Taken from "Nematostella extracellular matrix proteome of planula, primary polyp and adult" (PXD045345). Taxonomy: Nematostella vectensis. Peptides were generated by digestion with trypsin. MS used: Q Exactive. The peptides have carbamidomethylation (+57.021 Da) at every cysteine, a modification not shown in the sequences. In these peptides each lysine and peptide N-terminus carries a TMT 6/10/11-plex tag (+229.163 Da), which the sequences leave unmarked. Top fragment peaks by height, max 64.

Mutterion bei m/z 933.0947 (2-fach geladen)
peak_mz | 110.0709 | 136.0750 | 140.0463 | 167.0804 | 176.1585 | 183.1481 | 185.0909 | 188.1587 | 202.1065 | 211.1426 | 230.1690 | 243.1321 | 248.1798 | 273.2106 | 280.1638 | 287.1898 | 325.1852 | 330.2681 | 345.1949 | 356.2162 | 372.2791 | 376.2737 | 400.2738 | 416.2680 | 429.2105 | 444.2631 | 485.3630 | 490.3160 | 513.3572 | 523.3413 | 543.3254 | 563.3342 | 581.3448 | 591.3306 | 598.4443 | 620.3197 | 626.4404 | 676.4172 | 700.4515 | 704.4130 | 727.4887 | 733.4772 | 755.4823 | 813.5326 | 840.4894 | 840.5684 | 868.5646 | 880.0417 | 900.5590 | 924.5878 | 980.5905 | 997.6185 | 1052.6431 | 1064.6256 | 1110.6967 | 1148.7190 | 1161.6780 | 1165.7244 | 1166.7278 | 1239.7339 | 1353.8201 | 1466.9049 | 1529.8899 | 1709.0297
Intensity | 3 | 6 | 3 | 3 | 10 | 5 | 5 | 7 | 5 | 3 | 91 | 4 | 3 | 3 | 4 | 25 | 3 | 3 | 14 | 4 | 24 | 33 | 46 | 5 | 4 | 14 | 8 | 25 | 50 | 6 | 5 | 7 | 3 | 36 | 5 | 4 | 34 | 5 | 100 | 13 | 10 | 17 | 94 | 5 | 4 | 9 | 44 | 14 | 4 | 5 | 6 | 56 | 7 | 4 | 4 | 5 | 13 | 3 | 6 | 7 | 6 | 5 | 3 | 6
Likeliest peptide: GILIEIPSIPINK [99%]
Modified residues: only the fixed ones | Molecular formula: C82[13C]8H155N17[15N]2O22 | Precursor error: -2.9 ppm | Share of listed intensity explained: 74% | From protein: alpha-L-fucosidase (NEMVEDRAFT_v1g158453, A7RGT0) | Taxon: Nematostella vectensis | Measured neutral mass: 1864.175 Da
Peak identities: 167.0804 internal-PS-H2O; 183.1481 internal-IP-CO; 185.0909 internal-PS; 211.1426 internal-IP; 230.1690 tag ion; 243.1321 internal-IE; 287.1898 b1; 325.1852 internal-PIN; 356.2162 internal-LIE; 372.2791 a2; 376.2737 y1; 400.2738 b2; 485.3630 a3; 490.3160 y2; 513.3572 b3; 598.4443 a4; 626.4404 b4; 700.4515 y4; 727.4887 a5; 755.4823 b5; 813.5326 y5; 840.5684 a6; 868.5646 b6; 900.5590 y6; 980.5905 y7-NH3; 997.6185 y7; 1052.6431 b8; 1110.6967 y8; 1165.7244 b9; 1239.7339 y9